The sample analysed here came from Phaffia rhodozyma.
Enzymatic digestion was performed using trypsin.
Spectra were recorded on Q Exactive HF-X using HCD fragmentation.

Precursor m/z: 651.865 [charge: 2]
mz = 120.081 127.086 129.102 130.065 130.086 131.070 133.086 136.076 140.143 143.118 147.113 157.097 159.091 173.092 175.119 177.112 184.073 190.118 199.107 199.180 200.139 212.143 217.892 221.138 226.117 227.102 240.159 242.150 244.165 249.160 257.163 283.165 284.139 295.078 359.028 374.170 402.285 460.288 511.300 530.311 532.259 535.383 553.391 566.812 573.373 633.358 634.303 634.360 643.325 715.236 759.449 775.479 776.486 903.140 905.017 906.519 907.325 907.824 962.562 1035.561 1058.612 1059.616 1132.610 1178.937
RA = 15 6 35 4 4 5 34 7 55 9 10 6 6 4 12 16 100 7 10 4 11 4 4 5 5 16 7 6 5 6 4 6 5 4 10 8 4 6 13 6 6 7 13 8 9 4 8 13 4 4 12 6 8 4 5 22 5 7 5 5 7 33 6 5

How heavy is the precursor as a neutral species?
With 1.00728 as the proton mass, (m/z − 1.00728) × 2 = 1301.715 Da.

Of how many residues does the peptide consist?
Residue count: 11.

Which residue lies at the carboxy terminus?
Arginine [R].

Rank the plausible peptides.
GIPEFWLTALR
Posterior probability: 0.99

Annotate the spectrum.
120.081  immonium F
143.118  a2
159.091  immonium W
175.119  y1
460.288  y4
566.812  y9^2
573.373  y5
759.449  y6
906.519  y7
1035.561  y8
1132.610  y9

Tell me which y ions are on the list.
y1, y4, y5, y6, y7, y8 and y9.

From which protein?
Nucleosome assembly protein (A0A0F7SVD0), residues 172 to 182.

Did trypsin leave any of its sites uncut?
No.

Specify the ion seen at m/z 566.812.
The signal at m/z 566.812 corresponds to y9^2, namely the last 9 residues (PEFWLTALR), charge 2+.